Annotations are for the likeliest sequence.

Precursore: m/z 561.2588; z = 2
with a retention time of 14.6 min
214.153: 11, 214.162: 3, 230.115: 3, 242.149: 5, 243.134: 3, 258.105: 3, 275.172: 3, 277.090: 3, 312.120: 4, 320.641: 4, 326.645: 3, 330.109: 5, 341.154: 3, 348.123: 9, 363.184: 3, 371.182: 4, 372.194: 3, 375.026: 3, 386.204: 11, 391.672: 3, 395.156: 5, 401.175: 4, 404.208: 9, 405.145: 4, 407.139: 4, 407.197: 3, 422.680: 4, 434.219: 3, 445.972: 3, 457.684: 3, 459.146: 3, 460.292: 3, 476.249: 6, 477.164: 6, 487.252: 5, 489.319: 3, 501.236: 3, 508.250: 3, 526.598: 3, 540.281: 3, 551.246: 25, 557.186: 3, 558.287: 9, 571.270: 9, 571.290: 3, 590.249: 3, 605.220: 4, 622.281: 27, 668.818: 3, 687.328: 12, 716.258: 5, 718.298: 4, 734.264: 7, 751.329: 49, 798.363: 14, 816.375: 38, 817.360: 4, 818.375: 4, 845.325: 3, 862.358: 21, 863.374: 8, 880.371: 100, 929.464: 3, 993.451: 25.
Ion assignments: 275.172: y2 | 404.208: y3 | 551.246: y4 | 622.281: y5 | 751.329: y6 | 880.371: y7 | 993.451: y8 | 242.149: b2 | 571.270: b5 | 718.298: b6 | 386.204: y3-18 | 487.252: y4-64 | 558.287: y5-64 | 687.328: y6-64 | 816.375: y7-64 | 862.358: y7-18 | 214.153: a2 | 243.134: int LE | 258.105: int EQ | 330.109: int EAM[+15.9949]-18 | 348.123: int EAM[+15.9949] | 405.145: int M[+15.9949]EQ | 477.164: int EEAM[+15.9949]
Best match: [+57.0215]-ALEEAM[+15.9949]EQK
Match confidence: very likely, 85%
Other contenders: none in contention
PTMs: carbamidomethylation on the N-terminus and oxidation on M6; Theoretical neutral mass: 1120.5070 Da; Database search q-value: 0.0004; From protein: Myosin-9 (MYH9, P35579); Species: Homo sapiens; Stretches of unproven order: Q8-K9

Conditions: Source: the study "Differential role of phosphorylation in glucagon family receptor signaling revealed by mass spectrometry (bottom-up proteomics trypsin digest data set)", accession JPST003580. This one is from Homo sapiens. Digestion enzyme: trypsin.